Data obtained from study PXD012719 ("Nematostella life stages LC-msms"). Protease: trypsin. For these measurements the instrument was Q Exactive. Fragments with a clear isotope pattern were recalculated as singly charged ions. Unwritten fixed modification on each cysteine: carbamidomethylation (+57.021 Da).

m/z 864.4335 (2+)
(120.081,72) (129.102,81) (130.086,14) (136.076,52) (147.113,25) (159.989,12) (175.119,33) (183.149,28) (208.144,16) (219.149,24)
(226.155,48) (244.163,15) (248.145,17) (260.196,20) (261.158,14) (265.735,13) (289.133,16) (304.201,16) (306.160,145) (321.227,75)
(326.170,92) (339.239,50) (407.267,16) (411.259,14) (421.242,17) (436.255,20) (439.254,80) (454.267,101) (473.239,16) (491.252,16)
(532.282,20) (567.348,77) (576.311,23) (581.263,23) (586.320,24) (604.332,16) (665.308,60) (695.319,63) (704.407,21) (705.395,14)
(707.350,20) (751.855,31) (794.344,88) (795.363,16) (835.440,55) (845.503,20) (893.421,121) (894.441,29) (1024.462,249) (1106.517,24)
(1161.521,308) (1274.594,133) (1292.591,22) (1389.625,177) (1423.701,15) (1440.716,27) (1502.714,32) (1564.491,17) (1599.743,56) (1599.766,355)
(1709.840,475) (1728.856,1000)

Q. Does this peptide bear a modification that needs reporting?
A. No.

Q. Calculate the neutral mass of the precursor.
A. Applying (m/z − 1.00728) × 2 yields 1726.852 Da.

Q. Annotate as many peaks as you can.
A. 175.119 [y_1 +R] | 306.160 [y_2 +M] | 665.308 [y_5 +VME] | 794.344 [y_6 +E] | 893.421 [y_7 +V] | 1024.462 [y_8 +M] | 1161.521 [y_9 +H] | 581.263 [y_9++] | 1274.594 [y_10 +L] | 1389.625 [y_11 +D] | 695.319 [y_11++] | 1502.714 [y_12 +I] | 751.855 [y_12++] | 1599.766 [y_13 +P] | 226.155 [b_2 +KP] | 339.239 [b_3 +I] | 454.267 [b_4 +D] | 567.348 [b_5 +L] | 704.407 [b_6 +H] | 835.440 [b_7 +M] | 532.282 [b_9++ +VE] | 289.133 [y_2-NH3] | 208.144 [b_2-H2O] | 321.227 [b_3-H2O] | 436.255 [b_4-H2O] | 326.170 [int PID] | 439.254 [int PIDL] | 576.311 [int PIDLH] | 707.350 [int PIDLHM]

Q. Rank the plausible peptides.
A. KPIDLHMVEVMEMR
How sure: 99%

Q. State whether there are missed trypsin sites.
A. None.

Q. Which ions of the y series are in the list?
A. y1, y2, y5, y6, y7, y8, y9, y10, y11, y12 and y13.